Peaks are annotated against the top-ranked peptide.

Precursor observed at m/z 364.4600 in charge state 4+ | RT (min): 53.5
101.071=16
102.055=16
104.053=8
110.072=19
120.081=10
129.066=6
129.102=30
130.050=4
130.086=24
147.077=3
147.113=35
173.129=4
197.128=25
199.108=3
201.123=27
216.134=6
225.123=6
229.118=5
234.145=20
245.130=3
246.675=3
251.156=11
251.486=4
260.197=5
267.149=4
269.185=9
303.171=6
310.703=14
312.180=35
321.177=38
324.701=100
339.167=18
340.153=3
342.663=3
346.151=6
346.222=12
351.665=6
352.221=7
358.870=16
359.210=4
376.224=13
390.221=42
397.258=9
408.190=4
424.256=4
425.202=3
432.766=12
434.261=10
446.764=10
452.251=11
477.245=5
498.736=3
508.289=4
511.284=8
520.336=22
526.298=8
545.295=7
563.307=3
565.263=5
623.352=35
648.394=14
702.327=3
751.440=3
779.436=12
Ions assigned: 147.113 (y(1) +K), 234.145 (y(2) +S), 321.177 (y(3) +S), 434.261 (y(4) +L), 563.307 (y(5) +E), 520.336 (b(4)), 648.394 (b(5) +Q), 324.701 (b(5)++), 779.436 (b(6) +M), 390.221 (b(6)++), 446.764 (b(7)++ +I), 511.284 (b(8)++ +E), 129.102 (y(1)-H2O), 130.086 (y(1)-NH3), 216.134 (y(2)-H2O), 545.295 (y(5)-H2O), 751.440 (a(6)), 173.129 (internal-LS-CO), 201.123 (internal-LS), 245.130 (internal-MI), 101.071 (imm(Q)), 102.055 (imm(E)), 104.053 (imm(M)), 110.072 (imm(H))
Candidates, best first:
* LRLHQMIELSSK: 99%
Chemical formula: C63H111N19O18S; Precursor error: +2.3 ppm; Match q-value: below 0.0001; Source protein: Heat shock 70 kDa protein 12A (Hspa12a, Q8K0U4); Position in protein: 249-260; Taxon: Mus musculus

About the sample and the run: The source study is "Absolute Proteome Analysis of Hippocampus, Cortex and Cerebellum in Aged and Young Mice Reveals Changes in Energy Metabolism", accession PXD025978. The origin of the sample is Mus musculus. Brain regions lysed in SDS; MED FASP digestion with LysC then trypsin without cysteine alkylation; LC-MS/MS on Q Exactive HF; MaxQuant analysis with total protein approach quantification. The protease used was trypsin. Instrument: Q Exactive HF, HCD.